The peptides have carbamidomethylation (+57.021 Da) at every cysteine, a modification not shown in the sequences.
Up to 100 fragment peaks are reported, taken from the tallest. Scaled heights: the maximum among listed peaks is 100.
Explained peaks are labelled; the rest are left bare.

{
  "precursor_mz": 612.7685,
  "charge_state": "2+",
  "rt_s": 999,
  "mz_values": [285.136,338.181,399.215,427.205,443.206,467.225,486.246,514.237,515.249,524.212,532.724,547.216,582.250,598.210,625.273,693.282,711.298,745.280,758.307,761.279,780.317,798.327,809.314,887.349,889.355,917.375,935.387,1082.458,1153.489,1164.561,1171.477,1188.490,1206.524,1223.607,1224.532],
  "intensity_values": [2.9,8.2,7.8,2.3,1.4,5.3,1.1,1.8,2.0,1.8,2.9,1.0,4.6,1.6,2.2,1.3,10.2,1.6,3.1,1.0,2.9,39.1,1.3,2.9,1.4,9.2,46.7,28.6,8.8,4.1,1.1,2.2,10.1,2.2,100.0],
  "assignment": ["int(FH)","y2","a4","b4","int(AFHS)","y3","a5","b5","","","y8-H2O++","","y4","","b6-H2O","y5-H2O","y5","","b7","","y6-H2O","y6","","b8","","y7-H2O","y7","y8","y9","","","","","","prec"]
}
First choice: AAFHSEDEYR - high, 99%
Chemical formula: C53H73N15O19; Theoretical neutral mass: 1223.5207 Da; Share of listed intensity explained: 90%; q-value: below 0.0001; Protein match: Dihydroorotase (CCNA_00392, A0A0H3C5S1); Residues: 178-187; Stretches of unproven order: Y9-R10

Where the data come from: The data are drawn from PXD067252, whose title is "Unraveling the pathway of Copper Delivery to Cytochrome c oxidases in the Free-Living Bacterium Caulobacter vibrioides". Origin (species): Caulobacter vibrioides NA1000. Sample conditions: strain: NA1000; material: whole cells. The digestion used trypsin. Instrument: timsTOF Pro.